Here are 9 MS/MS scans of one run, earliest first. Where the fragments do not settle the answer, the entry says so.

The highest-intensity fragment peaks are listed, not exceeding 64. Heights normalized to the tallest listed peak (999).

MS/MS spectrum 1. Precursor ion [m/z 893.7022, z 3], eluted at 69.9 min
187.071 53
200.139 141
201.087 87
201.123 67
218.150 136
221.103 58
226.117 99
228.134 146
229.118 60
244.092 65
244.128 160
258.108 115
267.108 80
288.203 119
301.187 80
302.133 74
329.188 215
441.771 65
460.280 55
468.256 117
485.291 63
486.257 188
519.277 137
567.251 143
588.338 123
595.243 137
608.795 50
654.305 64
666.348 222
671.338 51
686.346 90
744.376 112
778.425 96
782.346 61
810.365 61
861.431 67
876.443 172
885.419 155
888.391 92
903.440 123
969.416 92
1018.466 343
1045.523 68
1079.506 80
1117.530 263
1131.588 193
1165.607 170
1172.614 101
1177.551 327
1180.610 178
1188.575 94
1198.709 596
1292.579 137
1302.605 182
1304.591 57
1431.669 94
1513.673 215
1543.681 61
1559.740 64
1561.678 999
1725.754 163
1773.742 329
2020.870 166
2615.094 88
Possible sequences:
1) ADAAEHM(+15.99)YPDGPDDNGNMFERPGR selected as M+1: likely
2) ADAAEHMYP(+15.99)DGPDDNGNMFERPGR selected as M+1: unlikely
The site of the modification is ambiguous.
Organism: Schistosoma mansoni
Fragment matches, taking the likeliest candidate: b2 at 187.071, b3 at 258.108, y3 at 329.188, y4 at 485.291, a6 at 567.251, b6 at 595.243, y6-17 at 744.376, y10 at 1177.551, y11 at 1292.579, y14-18 at 1543.681, y14 at 1561.678, y16 at 1773.742

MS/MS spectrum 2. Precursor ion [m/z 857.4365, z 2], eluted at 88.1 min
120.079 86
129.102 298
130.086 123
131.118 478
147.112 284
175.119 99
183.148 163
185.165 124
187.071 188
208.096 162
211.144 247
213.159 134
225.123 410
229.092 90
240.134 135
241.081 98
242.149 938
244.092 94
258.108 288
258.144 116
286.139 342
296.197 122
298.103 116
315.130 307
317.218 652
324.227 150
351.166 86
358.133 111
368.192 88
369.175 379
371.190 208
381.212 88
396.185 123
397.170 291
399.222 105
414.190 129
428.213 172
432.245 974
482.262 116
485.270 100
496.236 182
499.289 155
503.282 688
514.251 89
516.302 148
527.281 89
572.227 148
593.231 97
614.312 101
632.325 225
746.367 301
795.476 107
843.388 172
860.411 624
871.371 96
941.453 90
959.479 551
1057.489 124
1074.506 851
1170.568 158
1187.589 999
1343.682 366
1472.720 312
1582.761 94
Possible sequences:
1) IQEGVLDVNNEAN(+0.98)GIK: confident
Modified residues: deamidation on N13 | Chemical formula: C72H120N20O28 | Organism: Schistosoma mansoni
Fragment matches: y1-18 at 129.102, y1-17 at 130.086, y1 at 147.112, internal-VL-28 at 185.165, internal-EG at 187.071, internal-VL at 213.159, b2-17 at 225.123, internal-NN at 229.092, b2 at 242.149, internal-NE at 244.092, internal-QE at 258.108, internal-EGV at 286.139, internal-QEG at 315.130, y3 at 317.218, internal-NNE at 358.133, b3 at 371.190, internal-EGVL at 399.222, b4 at 428.213, y4 at 432.245, a5 at 499.289, y5 at 503.282, b5 at 527.281, y6-18 at 614.312, y6 at 632.325, y7 at 746.367, y8-17 at 843.388, y8 at 860.411, y9 at 959.479, y10 at 1074.506, y11-17 at 1170.568, y11 at 1187.589, y13 at 1343.682, y14 at 1472.720, y15-18 at 1582.761

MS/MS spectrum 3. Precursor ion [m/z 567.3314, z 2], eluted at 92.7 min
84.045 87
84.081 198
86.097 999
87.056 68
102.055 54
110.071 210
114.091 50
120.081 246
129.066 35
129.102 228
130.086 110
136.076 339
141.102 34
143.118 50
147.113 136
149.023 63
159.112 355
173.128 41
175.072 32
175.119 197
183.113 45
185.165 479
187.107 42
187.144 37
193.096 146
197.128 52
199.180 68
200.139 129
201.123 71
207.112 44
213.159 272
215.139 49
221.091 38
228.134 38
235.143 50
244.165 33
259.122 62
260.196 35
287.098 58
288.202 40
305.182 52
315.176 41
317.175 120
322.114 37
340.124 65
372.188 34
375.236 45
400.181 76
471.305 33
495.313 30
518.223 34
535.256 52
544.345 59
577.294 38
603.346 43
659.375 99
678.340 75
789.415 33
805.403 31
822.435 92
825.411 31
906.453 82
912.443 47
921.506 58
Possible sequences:
1) LVVYN(+0.98)GNLIK: confident
Modified residues: deamidation on N5 | Chemical formula: C53H88N12O15
Fragment matches: imm(K-17) at 84.081, imm(L/I) at 86.097, imm(N) at 87.056, y1-18 at 129.102, y1-17 at 130.086, imm(Y) at 136.076, y1 at 147.113, a2 at 185.165, internal-NL-28 at 200.139, b2 at 213.159, internal-NL at 228.134, y2 at 260.196, internal-N(+0.98)GN at 287.098, internal-N(+0.98)GNL at 400.181, y5 at 544.345, y6 at 659.375, y7-17 at 805.403, y7 at 822.435, y8 at 921.506

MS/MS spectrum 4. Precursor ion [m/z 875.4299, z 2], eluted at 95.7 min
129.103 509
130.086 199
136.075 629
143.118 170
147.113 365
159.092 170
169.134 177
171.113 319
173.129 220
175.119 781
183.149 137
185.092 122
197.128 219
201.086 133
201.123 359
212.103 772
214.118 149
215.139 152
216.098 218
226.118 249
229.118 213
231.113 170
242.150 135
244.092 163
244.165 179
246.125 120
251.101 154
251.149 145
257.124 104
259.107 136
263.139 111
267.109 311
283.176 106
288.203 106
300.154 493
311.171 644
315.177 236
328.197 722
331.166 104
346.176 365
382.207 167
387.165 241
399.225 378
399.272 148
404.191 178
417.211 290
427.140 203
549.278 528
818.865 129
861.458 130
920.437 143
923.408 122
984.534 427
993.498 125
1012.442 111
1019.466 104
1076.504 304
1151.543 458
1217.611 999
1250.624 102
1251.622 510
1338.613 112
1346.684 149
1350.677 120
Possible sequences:
1) QFQQPQMAQLPYNR selected as M+1: likely
Fragment matches: imm(Y) at 136.075, y1 at 175.119, b2-17 at 259.107, b3-17 at 387.165, b3 at 404.191, y4 at 549.278, y7 at 861.458, y10 at 1217.611

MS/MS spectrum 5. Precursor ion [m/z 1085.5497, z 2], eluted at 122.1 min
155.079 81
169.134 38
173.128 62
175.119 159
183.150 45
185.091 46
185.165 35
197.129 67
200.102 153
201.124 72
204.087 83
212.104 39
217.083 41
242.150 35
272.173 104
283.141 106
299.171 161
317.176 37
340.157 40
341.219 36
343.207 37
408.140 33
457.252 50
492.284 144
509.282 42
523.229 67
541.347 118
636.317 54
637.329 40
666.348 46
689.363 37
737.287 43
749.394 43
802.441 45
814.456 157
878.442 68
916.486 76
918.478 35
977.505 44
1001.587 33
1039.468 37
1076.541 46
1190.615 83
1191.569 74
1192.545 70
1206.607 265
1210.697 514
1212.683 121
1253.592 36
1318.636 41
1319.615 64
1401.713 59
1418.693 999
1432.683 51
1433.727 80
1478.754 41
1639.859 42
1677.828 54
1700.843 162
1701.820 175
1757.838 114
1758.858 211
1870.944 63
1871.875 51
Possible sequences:
1) GAAVIGPGQPDTQVELLTSC(+57.02)R selected as M+1: confident
Modified residues: carbamidomethylation on C20 | Chemical formula: C91H153N27O32S
Fragment matches: y1 at 175.119, b3 at 200.102, internal-GPG at 212.104, internal-AAV at 242.150, internal-PGQ at 283.141, b4 at 299.171, internal-AVIG at 341.219, y4 at 523.229, y5 at 636.317, y6 at 749.394, y7 at 878.442, y8 at 977.505, parent-17^2 at 1076.541, y10 at 1206.607, y12 at 1418.693, y15 at 1700.843, y16 at 1757.838, y17 at 1870.944

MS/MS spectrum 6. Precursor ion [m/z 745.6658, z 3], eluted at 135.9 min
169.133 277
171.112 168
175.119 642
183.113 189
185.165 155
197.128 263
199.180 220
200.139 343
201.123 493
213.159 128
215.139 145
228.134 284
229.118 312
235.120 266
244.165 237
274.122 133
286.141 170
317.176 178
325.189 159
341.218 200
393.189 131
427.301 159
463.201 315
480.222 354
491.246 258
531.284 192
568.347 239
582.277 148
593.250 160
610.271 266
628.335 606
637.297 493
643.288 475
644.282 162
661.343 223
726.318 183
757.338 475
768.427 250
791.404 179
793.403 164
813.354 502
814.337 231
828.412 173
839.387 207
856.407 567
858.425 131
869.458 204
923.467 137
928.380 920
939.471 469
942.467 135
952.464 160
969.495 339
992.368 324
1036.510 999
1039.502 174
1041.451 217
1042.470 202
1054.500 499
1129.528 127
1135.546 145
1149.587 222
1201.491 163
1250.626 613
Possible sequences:
1) NNPHFFVLC(+57.02)IDSM(+15.99)YSSMR selected as M+1: confident
Modified residues: carbamidomethylation on C9 and oxidation on M13 | Chemical formula: C97H144N26O29S3 | Organism: Schistosoma mansoni
Fragment matches: y1 at 175.119, y3 at 393.189, b4 at 463.201, y4 at 480.222, a5 at 582.277, b5-17 at 593.250, b5 at 610.271, y5 at 643.288, y6-64 at 726.318, b6 at 757.338, y7-64 at 813.354, a7 at 828.412, b7-17 at 839.387, b7 at 856.407, y8-64 at 928.380, b8-17 at 952.464, b8 at 969.495, y8 at 992.368, b9 at 1129.528, y10-64 at 1201.491

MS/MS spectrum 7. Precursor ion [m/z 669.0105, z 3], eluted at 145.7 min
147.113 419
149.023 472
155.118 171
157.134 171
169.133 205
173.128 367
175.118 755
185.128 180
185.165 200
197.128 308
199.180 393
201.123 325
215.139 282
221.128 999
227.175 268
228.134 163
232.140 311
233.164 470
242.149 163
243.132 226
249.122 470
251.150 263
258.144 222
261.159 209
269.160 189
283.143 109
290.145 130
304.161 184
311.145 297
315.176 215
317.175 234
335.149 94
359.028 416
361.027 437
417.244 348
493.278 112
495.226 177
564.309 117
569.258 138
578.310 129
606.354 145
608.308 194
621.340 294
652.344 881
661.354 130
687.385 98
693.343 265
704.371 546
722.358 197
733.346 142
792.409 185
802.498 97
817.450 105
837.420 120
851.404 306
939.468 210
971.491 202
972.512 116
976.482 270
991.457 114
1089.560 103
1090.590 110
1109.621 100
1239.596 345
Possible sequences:
1) KMDEYVATLHLPLFN(+0.98)GR: unlikely
Fragment matches: y1 at 175.118, y2 at 232.140, y5^2 at 304.161, y6 at 704.371, y7 at 817.450

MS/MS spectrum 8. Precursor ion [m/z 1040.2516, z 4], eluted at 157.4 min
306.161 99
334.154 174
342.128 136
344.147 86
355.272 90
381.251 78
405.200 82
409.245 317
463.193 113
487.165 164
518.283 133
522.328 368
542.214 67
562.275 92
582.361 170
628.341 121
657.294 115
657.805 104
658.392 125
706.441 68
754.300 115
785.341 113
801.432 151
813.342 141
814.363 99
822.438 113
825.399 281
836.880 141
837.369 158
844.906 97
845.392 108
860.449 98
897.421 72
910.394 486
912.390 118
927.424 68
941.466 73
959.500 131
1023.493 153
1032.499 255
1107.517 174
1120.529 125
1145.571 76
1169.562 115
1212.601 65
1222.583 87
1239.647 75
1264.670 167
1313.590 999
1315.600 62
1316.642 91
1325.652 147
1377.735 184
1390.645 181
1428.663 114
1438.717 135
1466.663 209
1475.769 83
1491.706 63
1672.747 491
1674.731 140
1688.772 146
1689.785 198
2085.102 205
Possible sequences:
1) KLLPPPTC(+57.02)IEDIPEDAESVELHPFDPEFDHQQQER selected as M+2: possible
Fragment matches: internal-PED at 342.128, b3 at 355.272, internal-PEDAE at 542.214, y10^2 at 657.294, y6 at 825.399, y13^2 at 836.880, b11 at 1264.670, y10 at 1313.590, b12 at 1377.735, y13 at 1672.747

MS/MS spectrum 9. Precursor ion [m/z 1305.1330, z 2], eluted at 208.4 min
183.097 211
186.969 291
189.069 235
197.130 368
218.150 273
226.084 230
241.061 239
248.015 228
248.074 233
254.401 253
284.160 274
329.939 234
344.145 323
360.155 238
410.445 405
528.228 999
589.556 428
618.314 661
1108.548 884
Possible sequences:
1) PVSEDPSSVFDEVIFTELGLDDAK: probable
Modified residues: none | Chemical formula: C116H177N25O43 | Organism: Schistosoma mansoni
Fragment matches: b2 at 197.130, y2 at 218.150, b3 at 284.160, internal-DEV at 344.145, b5 at 528.228, y6 at 618.314, y10 at 1108.548

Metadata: This sample is of Schistosoma mansoni origin. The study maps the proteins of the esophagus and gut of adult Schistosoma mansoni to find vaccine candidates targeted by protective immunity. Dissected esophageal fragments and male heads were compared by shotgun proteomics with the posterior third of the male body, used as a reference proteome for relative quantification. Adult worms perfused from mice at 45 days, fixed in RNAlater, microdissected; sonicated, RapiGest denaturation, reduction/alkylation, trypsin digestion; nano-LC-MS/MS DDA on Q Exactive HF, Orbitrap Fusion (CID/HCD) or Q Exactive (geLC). Conditions of this sample: material: male posterior third (back end); time: adult, 45 days after mouse infection; sex: male. The proteins had been digested by trypsin.